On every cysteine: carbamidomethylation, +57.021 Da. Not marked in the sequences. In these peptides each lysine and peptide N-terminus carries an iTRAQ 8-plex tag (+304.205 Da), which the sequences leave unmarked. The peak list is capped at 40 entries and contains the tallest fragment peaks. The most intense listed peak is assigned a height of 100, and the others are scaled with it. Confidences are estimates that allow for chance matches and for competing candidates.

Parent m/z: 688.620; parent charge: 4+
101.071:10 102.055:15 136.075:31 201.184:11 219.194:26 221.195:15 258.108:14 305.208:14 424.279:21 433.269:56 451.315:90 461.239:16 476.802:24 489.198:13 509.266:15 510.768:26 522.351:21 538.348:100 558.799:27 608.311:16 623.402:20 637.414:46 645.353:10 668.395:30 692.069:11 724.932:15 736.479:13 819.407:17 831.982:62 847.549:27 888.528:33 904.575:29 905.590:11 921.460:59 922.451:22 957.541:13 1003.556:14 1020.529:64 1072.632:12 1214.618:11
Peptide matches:
1. QPDFEVLASYETYGPLVSK | 0.99
Modified residues: only the fixed ones | Molecular formula: C113[13C]14H195N27[15N]2O38 | Share of listed intensity explained: 53% | Bond coverage: 9 of 18 | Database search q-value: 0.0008 | Taxon: Phaeodactylum tricornutum | Stretches of unproven order: P2-D3, F4-E5, L7-Y13, P15-L16
Peak annotations: 451.315 = y1 | 538.348 = y2 | 637.414 = y3 | 847.549 = y5 | 424.279 = y5++ | 904.575 = y6 | 433.269 = b1 | 645.353 = b3 | 921.460 = b5 | 1020.529 = b6 | 489.198 = internal-PDFE | 101.071 = imm Q | 102.055 = imm E | 136.075 = imm Y

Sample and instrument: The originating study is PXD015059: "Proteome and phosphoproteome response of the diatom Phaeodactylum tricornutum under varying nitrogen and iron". This one is from Phaeodactylum tricornutum. Sample conditions: material: cells. Protein cleavage by trypsin. The instrument in this experiment was LTQ Orbitrap Velos.